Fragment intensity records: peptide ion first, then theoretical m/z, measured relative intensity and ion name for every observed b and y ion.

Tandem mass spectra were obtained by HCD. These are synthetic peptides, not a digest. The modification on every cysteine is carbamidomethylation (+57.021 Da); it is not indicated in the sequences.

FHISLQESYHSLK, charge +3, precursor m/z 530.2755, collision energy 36
* 147.113 -> 20 y1,
* 242.648 -> 5 y4++,
* 260.197 -> 4 y2,
* 285.135 -> 100 b2,
* 324.179 -> 2 y5++,
* 347.229 -> 23 y3,
* 367.695 -> 5 y6++,
* 398.219 -> 31 b3,
* 484.288 -> 25 y4,
* 485.251 -> 19 b4,
* 552.788 -> 1 y9++,
* 596.304 -> 4 y10++,
* 598.335 -> 12 b5,
* 621.799 -> 1 b10++,
* 647.351 -> 14 y5,
* 652.846 -> 1 y11++,
* 721.375 -> 1 y12++,
* 726.393 -> 6 b6,
* 734.383 -> 24 y6,
* 855.436 -> 3 b7,
* 863.426 -> 22 y7,
* 942.468 -> 2 b8,
* 991.484 -> 8 y8,
* 1104.568 -> 3 y9,
* 1105.531 -> 3 b9,
* 1191.600 -> 7 y10,
* 1441.743 -> 1 y12

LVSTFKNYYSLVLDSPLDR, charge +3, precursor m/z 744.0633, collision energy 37
* 175.119 -> 40 y1,
* 213.160 -> 23 b2,
* 250.645 -> 2 y4++,
* 290.146 -> 4 y2,
* 300.192 -> 4 b3,
* 401.239 -> 1 b4,
* 403.230 -> 3 y3,
* 500.283 -> 22 y4,
* 548.308 -> 2 b5,
* 587.315 -> 100 y5,
* 602.306 -> 1 b10++,
* 676.403 -> 2 b6,
* 702.342 -> 55 y6,
* 790.446 -> 6 b7,
* 815.426 -> 54 y7,
* 914.494 -> 26 y8,
* 953.509 -> 8 b8,
* 1027.578 -> 4 y9,
* 1114.610 -> 9 y10,
* 1116.572 -> 3 b9,
* 1203.604 -> 6 b10,
* 1277.674 -> 3 y11,
* 1316.688 -> 2 b11,
* 1440.737 -> 2 y12,
* 1554.780 -> 2 y13

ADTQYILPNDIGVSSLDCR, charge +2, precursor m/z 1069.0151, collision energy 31
* 175.119 -> 3 y1,
* 187.071 -> 3 b2,
* 288.119 -> 5 b3,
* 335.150 -> 41 y2,
* 416.178 -> 7 b4,
* 450.177 -> 3 y3,
* 563.261 -> 1 y4,
* 579.241 -> 24 b5,
* 650.293 -> 4 y5,
* 666.814 -> 3 y12++,
* 692.325 -> 15 b6,
* 723.356 -> 2 y13++,
* 737.325 -> 11 y6,
* 805.409 -> 3 b7,
* 836.393 -> 2 y7,
* 893.415 -> 15 y8,
* 1006.499 -> 17 y9,
* 1121.526 -> 3 y10,
* 1235.568 -> 4 y11,
* 1332.621 -> 100 y12,
* 1445.705 -> 33 y13,
* 1558.789 -> 11 y14,
* 1721.853 -> 3 y15

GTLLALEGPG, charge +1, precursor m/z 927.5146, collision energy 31
* 173.092 -> 61 y2,
* 230.114 -> 79 y3,
* 272.160 -> 44 b3,
* 359.156 -> 17 y4,
* 385.245 -> 42 b4,
* 456.282 -> 100 b5,
* 472.240 -> 42 y5,
* 543.277 -> 9 y6,
* 569.366 -> 30 b6,
* 698.408 -> 8 b7,
* 755.430 -> 9 b8